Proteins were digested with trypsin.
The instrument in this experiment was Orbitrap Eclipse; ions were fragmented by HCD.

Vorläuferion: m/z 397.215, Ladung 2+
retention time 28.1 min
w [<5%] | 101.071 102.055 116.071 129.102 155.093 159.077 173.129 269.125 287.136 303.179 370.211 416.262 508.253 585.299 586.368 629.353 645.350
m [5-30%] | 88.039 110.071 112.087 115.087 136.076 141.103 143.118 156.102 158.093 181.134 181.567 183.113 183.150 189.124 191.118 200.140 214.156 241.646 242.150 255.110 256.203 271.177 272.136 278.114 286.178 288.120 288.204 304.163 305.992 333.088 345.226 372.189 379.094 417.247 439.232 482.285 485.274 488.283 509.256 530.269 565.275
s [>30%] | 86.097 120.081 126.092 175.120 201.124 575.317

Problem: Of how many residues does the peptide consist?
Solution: The peptide is 7 residues long.

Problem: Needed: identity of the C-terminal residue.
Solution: Arginine, written R.

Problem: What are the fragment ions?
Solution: 175.120 [y1 +R]; 288.204 [y2 +I]; 417.247 [y3 +E]; 488.283 [y4 +A]; 575.317 [y5 +S]; 158.093 [y1-NH3]; 271.177 [y2-NH3]; 191.118 [a2]; 288.120 [int. SAE]; 86.097 [immonium L/I]; 102.055 [immonium E]; 112.087 [immonium R-NH3]; 120.081 [immonium F]

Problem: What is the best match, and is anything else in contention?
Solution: AFSAEIR
Match probability: 0.99